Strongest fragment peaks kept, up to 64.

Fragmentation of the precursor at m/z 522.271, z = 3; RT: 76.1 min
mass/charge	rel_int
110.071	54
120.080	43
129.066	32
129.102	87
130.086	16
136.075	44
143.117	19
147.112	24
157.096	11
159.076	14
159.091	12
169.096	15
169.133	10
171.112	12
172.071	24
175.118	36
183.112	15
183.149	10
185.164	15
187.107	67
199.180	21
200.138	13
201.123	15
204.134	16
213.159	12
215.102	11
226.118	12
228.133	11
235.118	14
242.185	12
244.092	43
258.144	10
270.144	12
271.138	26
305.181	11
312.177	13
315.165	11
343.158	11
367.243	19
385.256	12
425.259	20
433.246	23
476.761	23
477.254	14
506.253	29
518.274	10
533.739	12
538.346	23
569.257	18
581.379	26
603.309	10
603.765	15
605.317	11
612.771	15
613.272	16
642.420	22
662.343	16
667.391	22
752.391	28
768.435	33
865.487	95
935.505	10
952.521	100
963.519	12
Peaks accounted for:
175.118,y(1)
312.177,y(2)
425.259,y(3)
538.346,y(4)
667.391,y(5)
768.435,y(6)
865.487,y(7)
433.246,y(7)²⁺
952.521,y(8)
476.761,y(8)²⁺
129.066,b(2)
244.092,b(3)
343.158,b(4)
315.165,a(4)
271.138,VNG internal
110.071,immonium H
Match: GADVNGVSPTELLHR
Assignment confidence: 99%
Elemental formula: C66H109N21O23 | Calculated monoisotopic mass: 1563.8005 Da | Matched intensity: 38% | Cleavages seen: 11 of 14 | Protein's organism: Mytilus edulis | Observed mass: 1563.791 Da

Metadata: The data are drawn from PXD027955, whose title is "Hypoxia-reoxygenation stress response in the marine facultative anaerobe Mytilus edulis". Sample: Mytilus edulis. Sample details: material: digestive gland mitochondria; extract: phosphoprotein enrichment; treatment: normoxic control. Digestion of the proteins employed trypsin. Acquired on Q Exactive.